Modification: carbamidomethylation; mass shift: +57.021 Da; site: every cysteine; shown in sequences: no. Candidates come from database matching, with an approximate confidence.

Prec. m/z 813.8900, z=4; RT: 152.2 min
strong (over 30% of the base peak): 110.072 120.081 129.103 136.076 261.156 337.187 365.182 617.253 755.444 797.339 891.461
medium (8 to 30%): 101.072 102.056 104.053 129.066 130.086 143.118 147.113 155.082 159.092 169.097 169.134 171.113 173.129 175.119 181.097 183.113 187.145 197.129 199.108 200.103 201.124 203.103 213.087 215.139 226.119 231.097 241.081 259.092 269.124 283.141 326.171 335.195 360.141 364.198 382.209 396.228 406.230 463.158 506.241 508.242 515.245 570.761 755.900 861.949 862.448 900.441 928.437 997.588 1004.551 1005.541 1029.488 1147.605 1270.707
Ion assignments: {"y1": 147.11, "y2": 261.16, "y7": 755.44, "y9": 997.59, "y12": 1270.71, "y16++": 861.95, "b5": 617.25, "b8": 928.44, "b9": 1029.49, "b9++": 515.25, "y1-H2O": 129.10, "y1-NH3": 130.09, "b7-H2O": 797.34, "b9-H2O++": 506.24, "b10-H2O++": 570.76, "a8": 900.44, "int(PGQ)": 283.14, "int(TEE)": 360.14, "int(PGQL)": 396.23, "immonium Q": 101.07, "immonium E": 102.06, "immonium M": 104.05, "immonium Y": 136.08, "y16++ isotope": 862.45}
Leading candidate: SREEDPTLTEEEISAMYSSVNKPGQLVNK isolated at M+1 0.90
Calculated mass: 3250.5664 Da | Cleavages seen: 9 of 28 | Protein: Phosphoprotein associated with glycosphingolipid-enriched microdomains 1 (PAG1, Q9NWQ8) | Position in protein: 301-329 | Organism: Homo sapiens | Observed mass: 3251.531 Da (M+1 peak)

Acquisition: Derived from Homo sapiens. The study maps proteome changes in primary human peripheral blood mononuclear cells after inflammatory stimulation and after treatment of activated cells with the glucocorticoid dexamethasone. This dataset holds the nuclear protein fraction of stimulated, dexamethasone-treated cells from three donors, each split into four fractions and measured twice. The sample: material: peripheral blood mononuclear cells; treatment: inflammatory stimulation plus dexamethasone; extract: nuclear proteins; method: Q Exactive LC-MS/MS. Proteins were proteolysed with trypsin. The experiment used HCD for fragmentation.